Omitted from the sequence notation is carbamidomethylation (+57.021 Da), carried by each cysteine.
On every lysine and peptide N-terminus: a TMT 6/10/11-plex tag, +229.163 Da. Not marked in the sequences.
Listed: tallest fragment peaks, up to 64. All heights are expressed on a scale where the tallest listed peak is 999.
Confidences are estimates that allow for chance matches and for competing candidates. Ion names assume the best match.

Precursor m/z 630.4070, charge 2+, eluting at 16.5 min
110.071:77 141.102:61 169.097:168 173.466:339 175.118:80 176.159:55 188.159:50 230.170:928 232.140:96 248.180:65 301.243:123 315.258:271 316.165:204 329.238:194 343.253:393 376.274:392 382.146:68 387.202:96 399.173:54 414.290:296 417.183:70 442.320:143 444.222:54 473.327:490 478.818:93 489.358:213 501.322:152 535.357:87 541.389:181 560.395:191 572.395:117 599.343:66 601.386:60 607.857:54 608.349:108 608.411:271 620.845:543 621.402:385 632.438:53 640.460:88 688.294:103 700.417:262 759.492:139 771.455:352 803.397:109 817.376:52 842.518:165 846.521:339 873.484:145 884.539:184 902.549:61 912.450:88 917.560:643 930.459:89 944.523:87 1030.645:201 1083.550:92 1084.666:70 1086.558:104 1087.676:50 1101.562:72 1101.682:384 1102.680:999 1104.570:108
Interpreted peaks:
* 376.274 = y(1) +K
* 489.358 = y(2) +L
* 560.395 = y(3) +A
* 759.492 = y(5) +QA
* 846.521 = y(6) +S
* 917.560 = y(7) +A
* 343.253 = b(1) +I
* 414.290 = b(2) +A
* 501.322 = b(3) +S
* 700.417 = b(5) +QA
* 771.455 = b(6) +A
* 884.539 = b(7) +L
* 315.258 = a(1)
* 473.327 = a(3)
* 621.402 = precursor-H2O^2+
* 230.170 = cleaved tag
Best candidate: IASQAALK
Conf.: firm, 98%
Elemental formula: C51[13C]8H104N12[15N]2O15 | Mass error: -1.6 ppm | Share of listed intensity explained: 46% | Bond coverage: 6 of 7 | Source protein: T-complex protein 1 subunit beta (CTHT_0000220, G0RXS5) | Position in protein: 129-136 | Precursor neutral mass: 1258.799 Da

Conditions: Sample source (organism): Thermochaetoides thermophila. Experimental condition: strain: CGMCC 3.17990; material: mycelium; medium: CCM medium; time: 3 days growth; temperature: 30, 50 and 55 °C mixed in one TMT set; fraction: 2. Cleaved with trypsin. Instrument and fragmentation method: Q Exactive Plus, HCD.